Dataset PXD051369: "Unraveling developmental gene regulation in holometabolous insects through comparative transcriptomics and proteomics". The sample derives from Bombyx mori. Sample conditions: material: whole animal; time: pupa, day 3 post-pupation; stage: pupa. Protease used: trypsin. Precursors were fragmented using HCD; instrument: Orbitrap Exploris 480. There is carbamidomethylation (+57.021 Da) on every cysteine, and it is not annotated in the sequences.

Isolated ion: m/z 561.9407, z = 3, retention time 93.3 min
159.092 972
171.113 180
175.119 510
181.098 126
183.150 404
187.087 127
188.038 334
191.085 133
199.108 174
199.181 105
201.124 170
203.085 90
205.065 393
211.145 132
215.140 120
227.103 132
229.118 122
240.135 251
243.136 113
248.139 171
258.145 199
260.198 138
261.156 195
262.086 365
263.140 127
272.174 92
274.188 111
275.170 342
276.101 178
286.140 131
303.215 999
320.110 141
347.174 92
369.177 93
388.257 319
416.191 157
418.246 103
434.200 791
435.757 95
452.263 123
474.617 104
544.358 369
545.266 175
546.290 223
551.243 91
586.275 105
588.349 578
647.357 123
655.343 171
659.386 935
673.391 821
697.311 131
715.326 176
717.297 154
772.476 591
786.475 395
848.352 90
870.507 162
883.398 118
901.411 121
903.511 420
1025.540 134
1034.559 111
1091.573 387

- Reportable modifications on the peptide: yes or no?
  Yes, the peptide carries oxidation on M2.

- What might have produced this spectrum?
  GM[+15.9949]GLSMGMMLAGIDKR (99%)

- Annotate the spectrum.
  175.119 -> y1+, 205.065 -> b2+, 240.135 -> GLS-H2O internal, 258.145 -> GLS internal, 262.086 -> b3+, 276.101 -> SMG internal, 286.140 -> GID internal, 303.215 -> y2+, 320.110 -> MGM internal, 418.246 -> y3+, 452.263 -> y8++, 546.290 -> y10++, 588.349 -> y5+, 659.386 -> y6+, 772.476 -> y7+, 848.352 -> b9-CH4SO+, 903.511 -> y8+, 1034.559 -> y9+, 1091.573 -> y10+

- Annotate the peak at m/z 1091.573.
  m/z 1091.573 is identified as y10+, representing the last 10 residues (GMMLAGIDKR), charge 1+.

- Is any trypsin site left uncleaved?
  Missed sites: 1, after K15.